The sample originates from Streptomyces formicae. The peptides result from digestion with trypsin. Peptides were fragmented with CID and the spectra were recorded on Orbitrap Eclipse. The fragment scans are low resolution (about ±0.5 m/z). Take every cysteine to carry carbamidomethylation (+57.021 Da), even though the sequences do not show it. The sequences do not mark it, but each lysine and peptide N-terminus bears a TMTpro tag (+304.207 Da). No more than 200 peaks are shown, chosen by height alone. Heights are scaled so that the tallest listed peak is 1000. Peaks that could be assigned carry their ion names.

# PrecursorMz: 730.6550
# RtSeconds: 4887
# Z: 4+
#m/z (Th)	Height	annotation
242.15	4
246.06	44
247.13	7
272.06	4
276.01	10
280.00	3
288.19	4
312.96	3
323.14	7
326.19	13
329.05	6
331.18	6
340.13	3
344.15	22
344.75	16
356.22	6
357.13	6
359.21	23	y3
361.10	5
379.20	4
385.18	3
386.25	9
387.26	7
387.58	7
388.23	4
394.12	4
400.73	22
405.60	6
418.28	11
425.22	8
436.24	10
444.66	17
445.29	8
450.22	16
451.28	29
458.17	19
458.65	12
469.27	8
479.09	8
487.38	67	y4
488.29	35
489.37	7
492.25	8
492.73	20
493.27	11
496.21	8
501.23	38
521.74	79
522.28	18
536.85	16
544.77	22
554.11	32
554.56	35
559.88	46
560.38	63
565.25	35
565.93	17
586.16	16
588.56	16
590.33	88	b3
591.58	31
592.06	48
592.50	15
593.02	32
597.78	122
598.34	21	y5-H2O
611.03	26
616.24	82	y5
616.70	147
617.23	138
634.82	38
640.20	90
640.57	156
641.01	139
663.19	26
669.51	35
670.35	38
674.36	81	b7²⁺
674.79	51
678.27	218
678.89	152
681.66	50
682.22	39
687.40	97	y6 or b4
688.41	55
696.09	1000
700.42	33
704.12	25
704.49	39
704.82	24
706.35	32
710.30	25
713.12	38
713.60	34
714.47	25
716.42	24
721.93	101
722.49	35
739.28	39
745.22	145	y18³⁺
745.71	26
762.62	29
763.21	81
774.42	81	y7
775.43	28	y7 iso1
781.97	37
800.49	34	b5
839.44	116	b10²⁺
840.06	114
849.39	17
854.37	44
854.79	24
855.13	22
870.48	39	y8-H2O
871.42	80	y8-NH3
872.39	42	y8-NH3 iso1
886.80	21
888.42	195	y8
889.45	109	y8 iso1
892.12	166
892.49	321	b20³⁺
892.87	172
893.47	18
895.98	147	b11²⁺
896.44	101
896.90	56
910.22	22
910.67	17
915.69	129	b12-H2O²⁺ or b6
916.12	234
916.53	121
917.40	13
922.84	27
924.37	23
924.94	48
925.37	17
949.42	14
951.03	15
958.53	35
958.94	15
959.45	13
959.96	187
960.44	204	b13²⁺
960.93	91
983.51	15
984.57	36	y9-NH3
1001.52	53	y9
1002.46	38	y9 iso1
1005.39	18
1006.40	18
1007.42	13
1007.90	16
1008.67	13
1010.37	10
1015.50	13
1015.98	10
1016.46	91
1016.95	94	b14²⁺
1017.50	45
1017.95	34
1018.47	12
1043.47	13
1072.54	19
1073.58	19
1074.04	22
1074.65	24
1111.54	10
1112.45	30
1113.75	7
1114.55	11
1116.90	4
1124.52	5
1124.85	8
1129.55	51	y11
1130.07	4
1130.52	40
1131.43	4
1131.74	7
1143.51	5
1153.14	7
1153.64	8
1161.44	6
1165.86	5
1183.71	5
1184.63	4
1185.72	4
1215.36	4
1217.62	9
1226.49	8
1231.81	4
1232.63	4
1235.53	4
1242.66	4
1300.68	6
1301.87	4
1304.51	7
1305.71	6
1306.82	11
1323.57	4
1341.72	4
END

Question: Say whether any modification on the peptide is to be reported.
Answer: None.

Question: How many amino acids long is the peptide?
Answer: Its length is 22 residues.

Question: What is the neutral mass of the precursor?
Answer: 2918.591 Da = 4 × (m/z − 1.00728).

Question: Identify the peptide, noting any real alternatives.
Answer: LGDPLDKNTDIGAINSAEQLAR
Assignment confidence: confident, 99%

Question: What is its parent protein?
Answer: Aldehyde dehydrogenase (KY5_5045c, A0A291QF28), residues 322 to 343.

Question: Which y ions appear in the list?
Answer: y3, y4, y5, y7, y8, y9, y11 and y18.

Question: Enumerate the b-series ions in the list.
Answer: b3, b5, b7, b10, b11, b13, b14 and b20.

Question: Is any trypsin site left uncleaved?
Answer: The enzyme failed to cut after K7, giving a count of 1.